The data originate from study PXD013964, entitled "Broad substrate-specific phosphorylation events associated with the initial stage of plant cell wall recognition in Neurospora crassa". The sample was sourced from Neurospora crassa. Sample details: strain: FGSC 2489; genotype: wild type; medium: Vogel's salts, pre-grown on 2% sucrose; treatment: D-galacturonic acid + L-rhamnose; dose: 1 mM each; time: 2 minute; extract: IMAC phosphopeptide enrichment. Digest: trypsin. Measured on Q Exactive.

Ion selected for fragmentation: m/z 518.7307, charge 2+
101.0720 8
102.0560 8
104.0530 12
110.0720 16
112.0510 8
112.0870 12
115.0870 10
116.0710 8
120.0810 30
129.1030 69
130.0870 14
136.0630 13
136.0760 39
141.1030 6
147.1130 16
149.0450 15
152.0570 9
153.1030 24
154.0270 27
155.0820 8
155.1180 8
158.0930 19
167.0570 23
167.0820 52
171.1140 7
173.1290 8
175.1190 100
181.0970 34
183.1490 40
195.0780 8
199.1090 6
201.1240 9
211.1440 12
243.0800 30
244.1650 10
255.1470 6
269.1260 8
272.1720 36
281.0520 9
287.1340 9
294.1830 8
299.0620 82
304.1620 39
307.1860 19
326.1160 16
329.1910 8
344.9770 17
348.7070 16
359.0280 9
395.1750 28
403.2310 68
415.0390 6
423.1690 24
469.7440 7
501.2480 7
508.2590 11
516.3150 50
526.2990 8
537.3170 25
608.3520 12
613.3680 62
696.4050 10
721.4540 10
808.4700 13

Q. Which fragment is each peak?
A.
175.1190: y1
403.2310: y3
613.3680: y5
516.3150: y4
304.1620: y2
243.0800: b2
423.1690: b4-H3PO4
307.1860: y5^2
158.0930: y1-NH3
326.1160: b3-H3PO4
348.7070: y6-H3PO4^2
112.0870: immonium R-NH3
104.0530: immonium M
696.4050: y6-H3PO4
287.1340: y2-NH3
101.0720: immonium Q
102.0560: immonium E
469.7440: prec-H3PO4^2

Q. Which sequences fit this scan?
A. [Gln->pyro-Glu]-QMT[Phospho]PIVER
Probability correct: 0.99

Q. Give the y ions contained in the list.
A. y1, y2, y3, y4 and y5.

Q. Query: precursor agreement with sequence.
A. Error +0.8 ppm vs. calculated m/z 518.7303.

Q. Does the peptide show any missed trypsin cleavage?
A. It has none.